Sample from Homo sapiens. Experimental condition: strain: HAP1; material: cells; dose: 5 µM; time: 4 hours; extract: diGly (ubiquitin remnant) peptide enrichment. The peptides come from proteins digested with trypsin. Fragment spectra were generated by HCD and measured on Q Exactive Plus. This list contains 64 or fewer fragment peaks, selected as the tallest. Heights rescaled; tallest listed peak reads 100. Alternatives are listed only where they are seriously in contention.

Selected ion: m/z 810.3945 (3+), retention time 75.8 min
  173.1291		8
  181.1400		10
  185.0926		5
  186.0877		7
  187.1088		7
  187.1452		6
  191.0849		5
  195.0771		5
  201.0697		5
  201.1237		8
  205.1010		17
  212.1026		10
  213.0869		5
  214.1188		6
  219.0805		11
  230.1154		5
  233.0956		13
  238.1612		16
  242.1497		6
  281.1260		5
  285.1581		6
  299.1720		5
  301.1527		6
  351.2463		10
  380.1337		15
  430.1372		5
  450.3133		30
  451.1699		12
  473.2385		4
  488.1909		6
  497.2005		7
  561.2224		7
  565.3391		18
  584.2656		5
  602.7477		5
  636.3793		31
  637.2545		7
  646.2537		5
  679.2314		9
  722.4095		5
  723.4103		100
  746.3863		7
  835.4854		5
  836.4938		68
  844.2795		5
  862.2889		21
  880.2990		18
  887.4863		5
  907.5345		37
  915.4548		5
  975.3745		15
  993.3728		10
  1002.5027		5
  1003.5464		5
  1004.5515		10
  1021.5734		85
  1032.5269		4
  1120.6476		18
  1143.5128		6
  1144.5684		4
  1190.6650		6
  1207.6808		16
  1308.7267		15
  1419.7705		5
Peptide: TMM[+15.9949]AC[+125.0477]GGSIQTSVNALSADVLGR[+6.0201], 0.85
From protein: T-complex protein 1 subunit eta (CCT7, Q99832) | Location: 322-344 | Species: Homo sapiens | Precursor neutral mass: 2428.162 Da
Annotated peaks: 173.1291: int(SI-CO); 181.1400: y1; 186.0877: int(NA); 187.1088: int(SV); 191.0849: int(M[+15.9949]A-CO); 201.1237: int(SI); 205.1010: a2; 212.1026: int(QT-H2O); 214.1188: int(VN); 219.0805: int(M[+15.9949]A); 230.1154: int(QT); 233.0956: b2; 238.1612: y2; 242.1497: int(IQ); 285.1581: int(VNA); 299.1720: int(NAL); 301.1527: int(SVN); 351.2463: y3; 380.1337: b3; 430.1372: int(C[+125.0477]GGS); 450.3133: y4; 451.1699: b4; 565.3391: y5; 636.3793: y6; 679.2314: b5; 723.4103: y7; 836.4938: y8; 862.2889: b8-H2O; 880.2990: b8; 907.5345: y9; 975.3745: b9-H2O; 993.3728: b9; 1004.5515: y10-NH3; 1021.5734: y10; 1120.6476: y11; 1190.6650: y12-NH3; 1207.6808: y12; 1308.7267: y13; 1419.7705: y14-NH3